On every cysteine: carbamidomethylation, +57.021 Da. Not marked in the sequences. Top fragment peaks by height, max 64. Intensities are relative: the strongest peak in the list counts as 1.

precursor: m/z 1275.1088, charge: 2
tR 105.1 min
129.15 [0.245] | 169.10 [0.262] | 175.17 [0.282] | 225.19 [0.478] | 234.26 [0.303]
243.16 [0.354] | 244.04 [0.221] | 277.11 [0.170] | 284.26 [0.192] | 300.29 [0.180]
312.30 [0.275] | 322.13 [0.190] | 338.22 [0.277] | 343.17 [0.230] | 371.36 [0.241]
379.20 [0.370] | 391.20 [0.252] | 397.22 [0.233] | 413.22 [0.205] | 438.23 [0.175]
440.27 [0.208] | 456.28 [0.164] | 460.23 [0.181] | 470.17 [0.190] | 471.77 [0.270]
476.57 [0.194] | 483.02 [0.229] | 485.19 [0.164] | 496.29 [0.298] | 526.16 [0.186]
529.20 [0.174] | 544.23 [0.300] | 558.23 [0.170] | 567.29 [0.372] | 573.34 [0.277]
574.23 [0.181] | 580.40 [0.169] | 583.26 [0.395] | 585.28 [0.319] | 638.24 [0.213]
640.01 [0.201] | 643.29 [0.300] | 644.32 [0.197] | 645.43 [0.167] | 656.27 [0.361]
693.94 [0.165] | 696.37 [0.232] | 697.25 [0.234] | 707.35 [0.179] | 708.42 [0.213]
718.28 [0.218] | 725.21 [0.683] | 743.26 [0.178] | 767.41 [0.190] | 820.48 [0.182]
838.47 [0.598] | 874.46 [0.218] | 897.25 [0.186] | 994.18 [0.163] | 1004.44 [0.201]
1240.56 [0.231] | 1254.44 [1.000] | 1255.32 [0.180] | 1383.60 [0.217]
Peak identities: 175.17 -> y1, 322.13 -> y2, 379.20 -> y3, 526.16 -> y4, 583.26 -> y5, 696.37 -> y6, 767.41 -> y7, 1254.44 -> y12, 1383.60 -> y13, 243.16 -> b2, 470.17 -> b4, 585.28 -> b5, 656.27 -> b6, 743.26 -> b7, 225.19 -> b2-H2O, 338.22 -> b3-H2O, 567.29 -> b5-H2O, 638.24 -> b6-H2O, 838.47 -> b8-H2O, 1255.32 -> y12 M+1
Interpretation: [Acetyl]-LSLNDASLFYEPESSSALGFGFR, probability 0.90
Elemental formula: C116H169N27O38
Calculated mass: 2548.2122 Da
Error: -3.6 ppm
Intensity explained: 40%
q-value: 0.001
Observed mass: 2548.203 Da
Order taken from the database: L1-S2, L3-N4, L8-Y10, P12-S16

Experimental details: The specimen is from Salmonella phage SPN3US. Sample details: material: cells; medium: M9CA medium with glucose. Cleavage enzyme: trypsin. Acquisition instrument: Orbitrap Fusion Lumos. Fragment m/z values are accurate only to about 0.5.